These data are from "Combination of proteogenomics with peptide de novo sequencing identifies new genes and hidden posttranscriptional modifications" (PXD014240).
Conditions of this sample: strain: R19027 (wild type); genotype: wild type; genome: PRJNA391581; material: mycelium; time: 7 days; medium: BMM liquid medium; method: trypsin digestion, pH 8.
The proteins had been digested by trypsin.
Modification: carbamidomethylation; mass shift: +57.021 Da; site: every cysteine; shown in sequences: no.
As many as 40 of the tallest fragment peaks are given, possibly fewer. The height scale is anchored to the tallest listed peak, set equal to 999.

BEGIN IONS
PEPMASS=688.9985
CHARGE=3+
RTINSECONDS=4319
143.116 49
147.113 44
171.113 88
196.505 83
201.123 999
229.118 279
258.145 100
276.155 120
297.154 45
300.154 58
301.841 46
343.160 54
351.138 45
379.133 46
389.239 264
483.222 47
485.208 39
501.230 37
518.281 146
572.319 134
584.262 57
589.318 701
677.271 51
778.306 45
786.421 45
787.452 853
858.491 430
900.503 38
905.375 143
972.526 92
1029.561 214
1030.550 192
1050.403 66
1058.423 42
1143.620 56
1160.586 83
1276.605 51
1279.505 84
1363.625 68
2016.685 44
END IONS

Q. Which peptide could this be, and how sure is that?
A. DLGGSATTSDMGNAVVAELEK
Conf.: 0.99

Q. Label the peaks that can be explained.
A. 143.116 is int LG-28; 147.113 is y1; 171.113 is int LG; 201.123 is a2; 229.118 is b2; 258.145 is a3; 276.155 is y2; 300.154 is int VAE; 343.160 is b4; 389.239 is y3; 483.222 is b6-18; 501.230 is b6; 518.281 is y4; 584.262 is b7-18; 589.318 is y5; 787.452 is y7; 858.491 is y8; 905.375 is b10; 972.526 is y9; 1029.561 is y10; 1160.586 is y11

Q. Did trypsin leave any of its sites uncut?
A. No site was missed.

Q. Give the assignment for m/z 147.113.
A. That's y1 at m/z 147.113, in other words the last residue (K), charge 1+.